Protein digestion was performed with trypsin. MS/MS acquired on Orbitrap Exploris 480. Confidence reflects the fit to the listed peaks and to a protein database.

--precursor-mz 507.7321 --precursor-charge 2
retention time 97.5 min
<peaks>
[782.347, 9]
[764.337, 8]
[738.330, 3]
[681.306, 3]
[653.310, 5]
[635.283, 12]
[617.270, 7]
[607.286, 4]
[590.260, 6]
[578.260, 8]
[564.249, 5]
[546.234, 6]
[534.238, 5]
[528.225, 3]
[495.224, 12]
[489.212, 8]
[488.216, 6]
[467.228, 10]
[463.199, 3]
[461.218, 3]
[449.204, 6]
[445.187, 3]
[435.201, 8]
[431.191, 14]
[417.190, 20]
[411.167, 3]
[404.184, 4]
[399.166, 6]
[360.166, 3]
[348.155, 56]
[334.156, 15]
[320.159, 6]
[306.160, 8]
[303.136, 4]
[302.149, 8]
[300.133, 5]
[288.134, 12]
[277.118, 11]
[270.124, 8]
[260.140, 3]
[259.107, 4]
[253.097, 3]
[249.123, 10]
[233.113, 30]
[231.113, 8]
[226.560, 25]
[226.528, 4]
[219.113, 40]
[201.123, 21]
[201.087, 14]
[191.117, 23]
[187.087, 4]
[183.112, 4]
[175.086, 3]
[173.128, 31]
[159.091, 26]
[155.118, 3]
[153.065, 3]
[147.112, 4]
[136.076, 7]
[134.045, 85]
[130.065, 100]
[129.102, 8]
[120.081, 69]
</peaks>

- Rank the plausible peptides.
  FAEFWTVD
How sure: 0.99
Next best: none

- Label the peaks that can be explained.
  {"imm F": 120.081, "y1+": 134.045, "imm W": 159.091, "internal-TV-CO": 173.128, "internal-TV-H2O": 183.112, "a2+": 191.117, "internal-AE": 201.087, "internal-TV": 201.123, "b2+": 219.113, "y2+": 233.113, "internal-EF-CO": 249.123, "internal-EF-H2O": 259.107, "internal-WT-CO": 260.140, "internal-WT-H2O": 270.124, "internal-EF": 277.118, "internal-WT": 288.134, "internal-FW-CO": 306.160, "a3+": 320.159, "internal-FW": 334.156, "b3+": 348.155, "internal-FWT-H2O": 417.190, "internal-FWT": 435.201, "internal-EFW-H2O": 445.187, "internal-EFW": 463.199, "a4+": 467.228, "b4+": 495.224, "internal-AEFW": 534.238, "internal-EFWT": 564.249, "a5+": 653.310, "b5+": 681.306, "b6-H2O+": 764.337, "b6+": 782.347}

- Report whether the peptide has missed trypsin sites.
  It has none.